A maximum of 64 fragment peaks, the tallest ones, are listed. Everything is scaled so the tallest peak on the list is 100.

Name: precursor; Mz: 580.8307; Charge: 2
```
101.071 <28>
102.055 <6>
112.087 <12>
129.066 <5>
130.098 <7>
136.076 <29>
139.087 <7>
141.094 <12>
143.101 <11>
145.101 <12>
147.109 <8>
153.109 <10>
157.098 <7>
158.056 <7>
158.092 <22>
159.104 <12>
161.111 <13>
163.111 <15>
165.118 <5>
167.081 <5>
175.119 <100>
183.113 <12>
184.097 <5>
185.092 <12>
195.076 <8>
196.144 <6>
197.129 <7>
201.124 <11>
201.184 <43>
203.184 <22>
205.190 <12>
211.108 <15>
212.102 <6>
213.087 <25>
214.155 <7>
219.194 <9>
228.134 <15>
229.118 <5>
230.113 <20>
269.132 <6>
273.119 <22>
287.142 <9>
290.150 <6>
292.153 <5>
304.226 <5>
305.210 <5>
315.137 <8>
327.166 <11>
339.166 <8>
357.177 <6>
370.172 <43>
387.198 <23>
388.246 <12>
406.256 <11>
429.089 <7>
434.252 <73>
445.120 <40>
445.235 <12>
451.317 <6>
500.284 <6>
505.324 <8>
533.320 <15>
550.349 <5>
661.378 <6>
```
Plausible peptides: {"(itraq8)-EVQLPDR": 0.99}
Modifications: an iTRAQ 8-plex tag on the N-terminus; Elemental formula: C43[13C]7H85N14[15N]O16; Theoretical neutral mass: 1159.6504 Da; Cleavages seen: 6 of 6; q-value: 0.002; Protein match: Insulin-degrading enzyme (Ide, P35559); Protein positions: 768-774; Observed mass: 1159.647 Da; Order not shown by the fragments: none
Fragment matches: {"imm. Q": 101.07, "imm. E": 102.06, "imm. R-NH3": 112.09, "y1-NH3": 158.09, "y1": 175.12, "y2-NH3": 273.12, "y2": 290.15, "cleaved tag": 305.21, "y3-NH3": 370.17, "y3": 387.20, "a1": 406.26, "b1": 434.25, "y4": 500.28, "a2": 505.32, "b2": 533.32, "b3": 661.38}

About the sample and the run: The sample analysed here came from Rattus rattus. Experimental condition: material: INS-1E insulinoma cells; strain: INS-1E. The sample was digested using trypsin. MS2 spectra: HCD, acquired on LTQ Orbitrap Velos.